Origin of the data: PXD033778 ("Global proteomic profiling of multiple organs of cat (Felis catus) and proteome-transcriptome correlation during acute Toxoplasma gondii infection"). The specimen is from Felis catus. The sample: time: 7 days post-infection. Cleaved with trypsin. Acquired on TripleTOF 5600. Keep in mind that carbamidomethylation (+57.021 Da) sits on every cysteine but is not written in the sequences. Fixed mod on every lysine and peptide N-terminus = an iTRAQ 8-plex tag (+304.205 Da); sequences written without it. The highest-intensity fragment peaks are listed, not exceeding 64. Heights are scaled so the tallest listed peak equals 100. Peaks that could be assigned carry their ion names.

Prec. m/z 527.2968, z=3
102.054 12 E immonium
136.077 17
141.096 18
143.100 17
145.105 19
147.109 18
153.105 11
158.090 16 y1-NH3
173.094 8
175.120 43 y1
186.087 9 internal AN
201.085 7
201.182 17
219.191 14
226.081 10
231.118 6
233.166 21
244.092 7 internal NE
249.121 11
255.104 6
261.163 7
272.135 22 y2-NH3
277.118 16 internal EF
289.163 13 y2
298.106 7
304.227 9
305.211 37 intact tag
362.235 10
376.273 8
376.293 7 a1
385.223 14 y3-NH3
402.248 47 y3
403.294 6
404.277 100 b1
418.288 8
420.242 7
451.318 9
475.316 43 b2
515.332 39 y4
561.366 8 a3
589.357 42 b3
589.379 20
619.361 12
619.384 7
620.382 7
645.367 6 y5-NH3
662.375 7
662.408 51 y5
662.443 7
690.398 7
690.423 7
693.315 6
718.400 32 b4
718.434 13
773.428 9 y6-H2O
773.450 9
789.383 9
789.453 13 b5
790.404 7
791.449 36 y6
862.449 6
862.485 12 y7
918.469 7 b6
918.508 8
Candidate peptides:
#1 VANEAEFILNR (99%)
Modifications: only the fixed ones
Elemental formula: C63[13C]7H114N19[15N]O21
Mass error: +0.8 ppm
Protein: Neurobeachin (NBEA, A0ABI7Z5N9)
Stretches of unproven order: none